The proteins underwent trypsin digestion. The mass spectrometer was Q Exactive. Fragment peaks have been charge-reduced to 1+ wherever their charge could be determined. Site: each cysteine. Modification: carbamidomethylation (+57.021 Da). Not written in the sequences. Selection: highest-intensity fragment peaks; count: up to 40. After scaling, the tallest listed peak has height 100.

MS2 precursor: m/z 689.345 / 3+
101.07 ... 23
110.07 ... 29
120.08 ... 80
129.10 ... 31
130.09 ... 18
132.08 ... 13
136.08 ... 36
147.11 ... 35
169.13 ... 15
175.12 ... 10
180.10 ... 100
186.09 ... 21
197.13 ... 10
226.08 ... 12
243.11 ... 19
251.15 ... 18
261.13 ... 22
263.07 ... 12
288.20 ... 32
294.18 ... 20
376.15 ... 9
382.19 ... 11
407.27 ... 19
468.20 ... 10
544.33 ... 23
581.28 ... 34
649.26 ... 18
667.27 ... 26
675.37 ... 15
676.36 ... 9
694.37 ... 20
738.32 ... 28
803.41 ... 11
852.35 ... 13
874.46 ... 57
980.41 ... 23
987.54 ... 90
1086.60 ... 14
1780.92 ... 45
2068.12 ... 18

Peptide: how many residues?
A total of 18 residues.

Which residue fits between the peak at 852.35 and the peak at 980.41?
Gap of 128.06 observed, consistent with residue mass 128.06 for glutamine (Q).

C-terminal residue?
K, that is, lysine.

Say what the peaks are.
* 147.11 = y1 +K
* 294.18 = y2 +F
* 407.27 = y3 +L
* 544.33 = y4 +H
* 675.37 = y5 +M
* 803.41 = y6 +Q
* 874.46 = y7 +A
* 987.54 = y8 +L
* 1086.60 = y9 +V
* 261.13 = b2 +IM[+15.9949]
* 376.15 = b3 +D
* 667.27 = b6 +GSF
* 738.32 = b7 +A
* 852.35 = b8 +N
* 980.41 = b9 +Q
* 129.10 = y1-H2O
* 130.09 = y1-NH3
* 197.13 = b2-CH4SO
* 649.26 = b6-H2O
* 186.09 = internal AN
* 243.11 = internal NQ
* 251.15 = internal HL
* 263.07 = internal M[+15.9949]D
* 382.19 = internal MHL
* 468.20 = internal AQMH
* 101.07 = immonium Q
* 110.07 = immonium H
* 120.08 = immonium F

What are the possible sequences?
IM[+15.9949]DGSFANQVLAQMHLFK
Assignment confidence: very high